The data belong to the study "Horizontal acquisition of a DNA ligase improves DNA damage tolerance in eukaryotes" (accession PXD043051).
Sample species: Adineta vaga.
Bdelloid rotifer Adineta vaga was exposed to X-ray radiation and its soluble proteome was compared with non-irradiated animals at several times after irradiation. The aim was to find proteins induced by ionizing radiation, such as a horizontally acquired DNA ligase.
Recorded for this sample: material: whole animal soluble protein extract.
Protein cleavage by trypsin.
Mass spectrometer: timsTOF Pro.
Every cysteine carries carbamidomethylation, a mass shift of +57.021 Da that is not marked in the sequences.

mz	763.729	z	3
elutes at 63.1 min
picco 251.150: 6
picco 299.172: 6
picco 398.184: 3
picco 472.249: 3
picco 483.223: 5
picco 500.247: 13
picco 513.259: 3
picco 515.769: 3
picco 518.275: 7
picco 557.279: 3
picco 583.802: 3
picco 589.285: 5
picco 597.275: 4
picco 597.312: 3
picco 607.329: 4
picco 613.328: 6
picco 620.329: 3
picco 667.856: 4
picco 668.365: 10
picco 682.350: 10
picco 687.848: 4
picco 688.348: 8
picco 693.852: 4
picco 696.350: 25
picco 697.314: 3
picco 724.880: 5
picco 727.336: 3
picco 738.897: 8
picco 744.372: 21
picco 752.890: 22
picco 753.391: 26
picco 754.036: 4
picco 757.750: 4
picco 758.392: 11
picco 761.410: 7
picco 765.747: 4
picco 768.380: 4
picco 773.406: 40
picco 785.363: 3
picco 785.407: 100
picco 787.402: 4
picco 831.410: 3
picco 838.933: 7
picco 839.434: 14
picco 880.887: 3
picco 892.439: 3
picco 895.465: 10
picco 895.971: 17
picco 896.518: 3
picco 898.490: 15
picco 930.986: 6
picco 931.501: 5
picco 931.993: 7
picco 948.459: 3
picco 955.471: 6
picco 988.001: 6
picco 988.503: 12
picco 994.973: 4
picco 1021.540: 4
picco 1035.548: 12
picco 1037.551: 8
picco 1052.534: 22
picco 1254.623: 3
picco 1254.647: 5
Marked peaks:
* 589.285 = y5
* 688.348 = y6 +V
* 785.407 = y7 +P
* 898.490 = y8 +L
* 1035.548 = y9 +H
* 518.275 = y9++
* 667.856 = y11++ +WL
* 724.880 = y12++ +N
* 773.406 = y13++ +P
* 838.933 = y14++ +M
* 895.465 = y15++ +L
* 930.986 = y16++ +A
* 988.001 = y17++ +N
* 1052.534 = y18++ +E
* 500.247 = b5
* 613.328 = b6 +L
* 744.372 = b7 +M
* 955.471 = b9 +PN
* 1254.623 = b11 +WL
* 696.350 = b12++ +H
* 752.890 = b13++ +L
* 768.380 = y7-NH3
* 483.223 = b5-NH3
* 727.336 = b7-NH3
* 687.848 = b12-NH3++
* 472.249 = a5
* 251.150 = internal LH
* 299.172 = internal NAL
* 398.184 = internal PNW
* 761.410 = internal PNWLHL
* 753.391 = b13++ iso1
* 895.971 = y15++ iso1
* 988.503 = y17++ iso1
Top hit: GKENALMPNWLHLPVGYHGR
How sure: 99%
Other candidates: n/a
Elemental formula: C104H157N31O26S | Monoisotopic mass: 2288.1637 Da | Precursor neutral mass: 2288.165 Da | Order not shown by the fragments: G1-K2, W10-L11, G16-R20